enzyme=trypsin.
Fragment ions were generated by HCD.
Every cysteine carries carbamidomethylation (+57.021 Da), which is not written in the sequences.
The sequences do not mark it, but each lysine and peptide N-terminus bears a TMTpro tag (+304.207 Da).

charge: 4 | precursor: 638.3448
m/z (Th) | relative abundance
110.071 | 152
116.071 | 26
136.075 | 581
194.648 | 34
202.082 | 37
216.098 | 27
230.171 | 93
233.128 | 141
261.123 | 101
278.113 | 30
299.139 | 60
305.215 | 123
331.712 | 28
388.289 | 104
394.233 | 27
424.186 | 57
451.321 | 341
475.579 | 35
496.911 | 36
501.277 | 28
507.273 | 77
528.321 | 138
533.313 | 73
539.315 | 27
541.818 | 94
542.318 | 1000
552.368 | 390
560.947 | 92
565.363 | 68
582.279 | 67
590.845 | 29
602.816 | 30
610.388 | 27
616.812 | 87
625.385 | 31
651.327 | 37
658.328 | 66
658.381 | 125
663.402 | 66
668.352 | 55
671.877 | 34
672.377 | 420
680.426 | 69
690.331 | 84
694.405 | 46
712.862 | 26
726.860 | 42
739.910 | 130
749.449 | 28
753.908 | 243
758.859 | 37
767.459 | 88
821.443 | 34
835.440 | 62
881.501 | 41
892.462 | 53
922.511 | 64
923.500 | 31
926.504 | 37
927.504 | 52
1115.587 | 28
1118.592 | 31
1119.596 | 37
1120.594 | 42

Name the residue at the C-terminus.
It is lysine (K).

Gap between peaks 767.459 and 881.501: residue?
A gap of 114.042 fits asparagine (N), residue mass 114.043.

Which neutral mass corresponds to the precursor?
Applying (m/z − 1.00728) × 4 yields 2549.350 Da.

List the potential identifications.
1. SDSGKPYYYNSQTK (prob. 99%)

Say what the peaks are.
b5++ 542.318
imm. Y 136.075
b7++ 672.377
y2 552.368
y1 451.321
b8++ 753.908
internal PY-CO 233.128
tag ion 305.215
internal PY 261.123
y4 767.459
b2 507.273
b5-H2O++ 533.313
y3 680.426
y3-NH3 663.402
b9++ 835.440
internal PYY 424.186
b10++ 892.462
y5 881.501
b4 651.327
internal NS 202.082
internal YN 278.113
b6++ 590.845
y4-H2O 749.449
y3-H2O++ 331.712
internal SQ 216.098

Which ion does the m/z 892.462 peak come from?
Ion b10++ is the peak at m/z 892.462: the first 10 residues (SDSGKPYYYN), charge 2+.

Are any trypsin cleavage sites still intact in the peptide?
None were missed.

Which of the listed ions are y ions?
y1, y2, y3, y4 and y5.